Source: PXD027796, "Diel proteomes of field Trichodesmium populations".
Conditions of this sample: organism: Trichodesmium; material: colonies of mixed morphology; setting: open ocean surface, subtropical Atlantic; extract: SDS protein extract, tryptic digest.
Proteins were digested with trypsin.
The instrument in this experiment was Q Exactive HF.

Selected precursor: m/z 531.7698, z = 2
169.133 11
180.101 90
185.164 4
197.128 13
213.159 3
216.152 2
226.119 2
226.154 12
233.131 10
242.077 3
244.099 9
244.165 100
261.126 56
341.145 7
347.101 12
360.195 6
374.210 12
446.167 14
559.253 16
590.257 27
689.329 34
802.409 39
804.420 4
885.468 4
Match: no peptide assigned